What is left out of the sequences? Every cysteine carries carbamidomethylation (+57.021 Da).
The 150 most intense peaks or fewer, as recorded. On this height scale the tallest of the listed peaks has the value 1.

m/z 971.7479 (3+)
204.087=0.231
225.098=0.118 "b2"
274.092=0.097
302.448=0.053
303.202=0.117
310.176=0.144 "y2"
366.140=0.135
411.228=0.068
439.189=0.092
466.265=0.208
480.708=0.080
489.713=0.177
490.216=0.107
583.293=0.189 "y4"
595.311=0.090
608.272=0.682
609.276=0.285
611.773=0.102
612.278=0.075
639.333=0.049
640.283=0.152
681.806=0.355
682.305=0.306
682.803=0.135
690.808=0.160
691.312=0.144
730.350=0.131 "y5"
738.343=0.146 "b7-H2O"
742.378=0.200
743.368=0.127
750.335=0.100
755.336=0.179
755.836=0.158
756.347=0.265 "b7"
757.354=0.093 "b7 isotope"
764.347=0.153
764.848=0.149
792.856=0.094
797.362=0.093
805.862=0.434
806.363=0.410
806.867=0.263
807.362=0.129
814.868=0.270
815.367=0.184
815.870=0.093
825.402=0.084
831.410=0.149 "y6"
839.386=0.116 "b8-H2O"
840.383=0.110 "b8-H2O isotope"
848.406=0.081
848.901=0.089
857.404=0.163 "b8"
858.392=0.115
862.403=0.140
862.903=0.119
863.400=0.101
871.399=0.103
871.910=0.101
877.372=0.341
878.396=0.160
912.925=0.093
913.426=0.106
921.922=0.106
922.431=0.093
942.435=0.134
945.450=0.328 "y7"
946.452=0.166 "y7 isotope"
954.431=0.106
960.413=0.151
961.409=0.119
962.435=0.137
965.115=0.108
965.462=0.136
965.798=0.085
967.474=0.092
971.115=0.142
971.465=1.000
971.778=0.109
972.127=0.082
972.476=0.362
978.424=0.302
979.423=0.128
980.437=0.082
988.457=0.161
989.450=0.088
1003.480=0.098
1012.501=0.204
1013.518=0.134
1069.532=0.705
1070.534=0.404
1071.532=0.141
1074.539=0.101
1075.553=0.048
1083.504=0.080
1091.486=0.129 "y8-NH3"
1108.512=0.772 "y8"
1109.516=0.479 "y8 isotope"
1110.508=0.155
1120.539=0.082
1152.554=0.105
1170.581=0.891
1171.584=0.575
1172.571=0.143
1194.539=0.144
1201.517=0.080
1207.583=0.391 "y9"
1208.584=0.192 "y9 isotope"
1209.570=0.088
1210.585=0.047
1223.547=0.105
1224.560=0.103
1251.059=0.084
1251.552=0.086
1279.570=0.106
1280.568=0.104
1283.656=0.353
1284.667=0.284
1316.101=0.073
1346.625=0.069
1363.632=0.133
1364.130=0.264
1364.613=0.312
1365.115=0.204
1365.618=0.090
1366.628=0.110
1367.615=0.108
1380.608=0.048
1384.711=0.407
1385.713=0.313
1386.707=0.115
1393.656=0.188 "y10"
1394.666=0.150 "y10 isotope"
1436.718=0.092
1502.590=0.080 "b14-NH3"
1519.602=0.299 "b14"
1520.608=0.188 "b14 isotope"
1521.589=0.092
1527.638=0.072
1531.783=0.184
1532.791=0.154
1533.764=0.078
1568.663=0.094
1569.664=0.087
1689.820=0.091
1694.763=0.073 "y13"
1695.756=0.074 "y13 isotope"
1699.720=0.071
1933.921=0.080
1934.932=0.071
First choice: SHSTQ(+0.98)TLTCNSDGEWVYNTFCIYK at M+1 - favoured; SHSTQ(+0.98)TLTCN(+0.98)SDGEWVYNTFCIYK - outside chance
The extra dalton could be deamidation or an isotope peak.
Source protein: C4b-binding protein alpha chain (C4BPA, P04003)
Protein's organism: Homo sapiens
Measured neutral mass: 2912.222 Da (M+1 peak)

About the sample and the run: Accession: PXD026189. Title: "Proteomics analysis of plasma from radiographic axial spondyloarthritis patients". Species: Homo sapiens. Recorded for this sample: material: depleted plasma; treatment: adalimumab; clinical group: axial spondyloarthritis, non-responder. Protease: trypsin. Data acquired on Q Exactive HF.